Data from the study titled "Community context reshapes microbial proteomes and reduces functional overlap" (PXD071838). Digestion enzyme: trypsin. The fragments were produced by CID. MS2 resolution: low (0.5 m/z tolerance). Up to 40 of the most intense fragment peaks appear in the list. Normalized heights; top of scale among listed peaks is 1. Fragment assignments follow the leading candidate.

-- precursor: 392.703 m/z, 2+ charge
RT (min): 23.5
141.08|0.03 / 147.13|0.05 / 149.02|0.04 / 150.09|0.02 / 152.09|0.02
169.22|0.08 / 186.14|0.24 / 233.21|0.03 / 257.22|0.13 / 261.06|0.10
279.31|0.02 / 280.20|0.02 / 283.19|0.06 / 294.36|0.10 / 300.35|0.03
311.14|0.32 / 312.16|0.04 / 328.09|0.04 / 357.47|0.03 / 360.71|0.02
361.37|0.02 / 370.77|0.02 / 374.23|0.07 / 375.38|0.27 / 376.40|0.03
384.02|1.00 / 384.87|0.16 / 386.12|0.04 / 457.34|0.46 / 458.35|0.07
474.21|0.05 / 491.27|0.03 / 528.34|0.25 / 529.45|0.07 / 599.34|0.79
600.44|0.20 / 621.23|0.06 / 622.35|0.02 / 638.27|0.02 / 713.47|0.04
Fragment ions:
| m/z | ion |
|---|---|
| 147.13 | y1 |
| 294.36 | y2 |
| 457.34 | y3 |
| 528.34 | y4 |
| 599.34 | y5 |
| 713.47 | y6 |
| 186.14 | b2 |
| 257.22 | b3 |
| 328.09 | b4 |
| 491.27 | b5 |
| 638.27 | b6 |
| 169.22 | b2-NH3 |
| 311.14 | b4-NH3 |
| 474.21 | b5-NH3 |
| 621.23 | b6-NH3 |
| 384.02 | prec-H2O++ |
| 458.35 | y3 isotope |
| 529.45 | y4 isotope |
| 600.44 | y5 isotope |
| 622.35 | b6-NH3 isotope |
Candidate peptides:
1. ANAAYFK | 0.99
Calculated mass: 783.3915 Da
Matched intensity: 79%
From protein: Fibro-slime domain-containing protein/pilin isopeptide linkage domain-containing protein (SAMN02745229_01975, A0A1M5Z3J3)
Measured neutral mass: 783.391 Da